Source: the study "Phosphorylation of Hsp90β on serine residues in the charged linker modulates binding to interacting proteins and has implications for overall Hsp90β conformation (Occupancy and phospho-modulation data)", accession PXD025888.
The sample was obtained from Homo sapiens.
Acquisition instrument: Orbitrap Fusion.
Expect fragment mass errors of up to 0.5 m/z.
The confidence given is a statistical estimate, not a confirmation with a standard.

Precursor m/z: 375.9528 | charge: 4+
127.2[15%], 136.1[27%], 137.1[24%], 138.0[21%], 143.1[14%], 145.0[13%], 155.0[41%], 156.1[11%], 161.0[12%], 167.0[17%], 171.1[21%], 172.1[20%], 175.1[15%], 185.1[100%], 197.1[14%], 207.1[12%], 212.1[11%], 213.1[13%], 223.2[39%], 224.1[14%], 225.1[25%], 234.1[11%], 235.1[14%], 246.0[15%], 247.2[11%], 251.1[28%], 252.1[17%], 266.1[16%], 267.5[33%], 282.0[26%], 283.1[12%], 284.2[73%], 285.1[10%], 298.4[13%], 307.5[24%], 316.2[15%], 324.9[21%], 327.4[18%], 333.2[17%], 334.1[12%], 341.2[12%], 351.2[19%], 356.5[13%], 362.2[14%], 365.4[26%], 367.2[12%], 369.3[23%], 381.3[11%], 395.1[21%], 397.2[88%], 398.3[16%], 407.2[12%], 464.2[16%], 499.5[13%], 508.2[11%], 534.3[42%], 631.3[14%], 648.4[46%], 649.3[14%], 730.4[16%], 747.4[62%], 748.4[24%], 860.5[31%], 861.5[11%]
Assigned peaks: 185.1 y1 +R[Label:13C(6)15N(4)]; 284.2 y2 +V; 397.2 y3 +L; 534.3 y4 +H; 648.4 y5 +N; 324.9 y5(2+); 747.4 y6 +V; 860.5 y7 +I; 499.5 y8(2+) +H; 266.1 y2-18; 631.3 y5-17; 730.4 y6-17; 155.0 b2-17; 398.3 y3+i; 649.3 y5+i; 748.4 y6+i; 861.5 y7+i
Matches:
1. GNTSGSHIVNHLVR[Label:13C(6)15N(4)] (0.99)
Modifications: a heavy SILAC label on R14
Elemental formula: C56[13C]6H103N19[15N]4O20
Calculated monoisotopic mass: 1499.7832 Da
Error: -0.8 ppm
Bonds covered: 8 of 13
Protein: Regulator of nonsense transcripts 1 (UPF1, Q92900)
Organism: Homo sapiens
Measured neutral mass: 1499.782 Da
Order not fixed by the main ion series: G1-S6